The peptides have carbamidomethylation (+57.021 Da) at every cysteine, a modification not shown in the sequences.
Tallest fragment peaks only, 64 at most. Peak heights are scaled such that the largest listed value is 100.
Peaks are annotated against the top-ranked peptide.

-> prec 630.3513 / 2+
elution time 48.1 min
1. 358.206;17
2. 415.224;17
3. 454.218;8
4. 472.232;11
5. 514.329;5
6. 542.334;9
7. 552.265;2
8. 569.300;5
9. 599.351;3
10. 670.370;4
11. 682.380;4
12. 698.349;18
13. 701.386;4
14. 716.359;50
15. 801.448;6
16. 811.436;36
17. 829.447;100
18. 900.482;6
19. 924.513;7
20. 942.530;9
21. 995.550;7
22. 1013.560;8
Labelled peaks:
472.23 b4
542.33 internal PFLLA
552.27 b5-NH3
569.30 b5
698.35 b6-H2O
716.36 b6
801.45 a7
811.44 b7-H2O
829.45 b7
924.51 b8-H2O
942.53 b8
995.55 b9-H2O
1013.56 b9
Best hit: QTELPFLLAVE
Assignment confidence: firm
Chemical formula: C59H94N12O18; Share of listed intensity explained: 80%; Bonds covered: 6 of 10; Measured neutral mass: 1258.688 Da; Termini: one end was not made by the enzyme

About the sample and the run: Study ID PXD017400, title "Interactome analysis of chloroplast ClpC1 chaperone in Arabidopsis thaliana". This one is from Arabidopsis thaliana. Sample conditions: material: rosette leaf, StrepTactin affinity eluate. For digestion, trypsin was used. Measured on Q Exactive.